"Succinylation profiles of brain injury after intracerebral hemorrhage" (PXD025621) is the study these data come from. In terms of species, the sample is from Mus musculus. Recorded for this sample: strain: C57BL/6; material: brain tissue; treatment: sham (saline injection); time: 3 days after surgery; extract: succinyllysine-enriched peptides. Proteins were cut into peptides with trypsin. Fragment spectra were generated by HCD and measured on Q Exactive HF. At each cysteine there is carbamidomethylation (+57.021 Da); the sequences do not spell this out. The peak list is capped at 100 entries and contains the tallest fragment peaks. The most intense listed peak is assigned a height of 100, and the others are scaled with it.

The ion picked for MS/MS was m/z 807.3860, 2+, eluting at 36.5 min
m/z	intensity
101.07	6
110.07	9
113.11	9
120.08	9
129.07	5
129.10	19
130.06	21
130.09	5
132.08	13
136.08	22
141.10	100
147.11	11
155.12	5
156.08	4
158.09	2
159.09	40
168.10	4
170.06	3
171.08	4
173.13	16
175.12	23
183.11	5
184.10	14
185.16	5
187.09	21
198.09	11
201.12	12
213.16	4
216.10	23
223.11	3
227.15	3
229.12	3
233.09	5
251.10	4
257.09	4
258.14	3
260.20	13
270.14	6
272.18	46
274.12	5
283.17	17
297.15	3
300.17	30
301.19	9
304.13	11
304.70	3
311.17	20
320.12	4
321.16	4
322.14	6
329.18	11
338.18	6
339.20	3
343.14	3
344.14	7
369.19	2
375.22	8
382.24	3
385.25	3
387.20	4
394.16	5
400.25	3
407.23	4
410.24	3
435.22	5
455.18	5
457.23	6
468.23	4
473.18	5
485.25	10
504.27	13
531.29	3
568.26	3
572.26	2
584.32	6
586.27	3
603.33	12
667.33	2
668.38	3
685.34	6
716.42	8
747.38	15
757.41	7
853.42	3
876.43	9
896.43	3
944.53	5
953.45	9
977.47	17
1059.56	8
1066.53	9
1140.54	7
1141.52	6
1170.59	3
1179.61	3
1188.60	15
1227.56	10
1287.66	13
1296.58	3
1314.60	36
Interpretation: IWSSYTEYVFYR - 0.99
Chemical formula: C79H104N16O21
Theoretical neutral mass: 1612.7562 Da
Mass error: +0.8 ppm
Explained intensity: 32%
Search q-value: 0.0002
Protein's organism: Mus musculus
Observed mass: 1612.757 Da
Residues the ladder does not order: I1-W2
Fragment assignments:
120.08 → immonium F
136.08 → immonium Y
158.09 → y1-NH3+
159.09 → immonium W
175.12 → y1+
272.18 → a2+
300.17 → b2+
321.16 → y2-NH3+
338.18 → y2+
369.19 → b3-H2O+
387.20 → b3+
394.16 → YTE internal
468.23 → y3-NH3+
485.25 → y3+
584.32 → y4+
747.38 → y5+
876.43 → y6+
977.47 → y7+
1140.54 → y8+
1227.56 → y9+
1296.58 → y10-H2O+
1314.60 → y10+